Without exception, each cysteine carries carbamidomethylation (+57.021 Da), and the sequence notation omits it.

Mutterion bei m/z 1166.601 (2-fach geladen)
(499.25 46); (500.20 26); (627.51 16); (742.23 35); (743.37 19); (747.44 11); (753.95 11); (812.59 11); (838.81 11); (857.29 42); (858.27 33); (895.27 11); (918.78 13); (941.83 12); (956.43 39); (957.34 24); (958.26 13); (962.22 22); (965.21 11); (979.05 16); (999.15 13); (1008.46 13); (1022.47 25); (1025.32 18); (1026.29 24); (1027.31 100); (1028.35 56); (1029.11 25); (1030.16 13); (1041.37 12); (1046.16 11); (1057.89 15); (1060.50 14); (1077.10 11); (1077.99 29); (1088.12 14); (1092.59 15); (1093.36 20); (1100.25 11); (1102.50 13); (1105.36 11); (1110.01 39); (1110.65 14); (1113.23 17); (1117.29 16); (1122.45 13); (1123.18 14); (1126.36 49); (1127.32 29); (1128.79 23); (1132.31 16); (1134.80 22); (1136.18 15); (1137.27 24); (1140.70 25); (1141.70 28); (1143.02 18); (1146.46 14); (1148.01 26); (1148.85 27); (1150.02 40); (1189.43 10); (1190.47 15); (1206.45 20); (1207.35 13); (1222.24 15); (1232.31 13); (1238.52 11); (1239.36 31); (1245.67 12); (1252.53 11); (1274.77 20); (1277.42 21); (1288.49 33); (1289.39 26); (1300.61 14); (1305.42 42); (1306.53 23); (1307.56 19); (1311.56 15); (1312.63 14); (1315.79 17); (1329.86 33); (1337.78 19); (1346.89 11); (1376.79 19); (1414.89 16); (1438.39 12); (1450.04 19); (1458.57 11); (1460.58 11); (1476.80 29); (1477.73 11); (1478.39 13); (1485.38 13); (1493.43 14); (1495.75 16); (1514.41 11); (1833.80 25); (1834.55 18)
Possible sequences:
1. FDYILNQQALVAVDN[Deamidated]GAPINR (prob. 98%)
Modifications: deamidation on N15 | Elemental formula: C104H162N28O33 | Bond coverage: 8 of 20 | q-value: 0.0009 | Measured neutral mass: 2331.187 Da | Stretches of unproven order: F1-Q8, N15-A17, P18-R21
Fragment matches: 499.25 is y4, 742.23 is y7, 743.37 is y7 isotope, 857.29 is y8, 956.43 is y9, 957.34 is y9 isotope, 1022.47 is b8, 1027.31 is y10, 1028.35 is y10 isotope, 1093.36 is b9, 1126.36 is y11, 1127.32 is y11 isotope, 1189.43 is b10-NH3, 1206.45 is b10, 1207.35 is b10 isotope, 1239.36 is y12, 1288.49 is b11-NH3, 1289.39 is b11-NH3 isotope, 1305.42 is b11, 1306.53 is b11 isotope, 1458.57 is b13-NH3, 1833.80 is b17

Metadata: Proteolysis was carried out with trypsin. Fragmentation was done with CID. The fragment scans are low resolution (about ±0.5 m/z).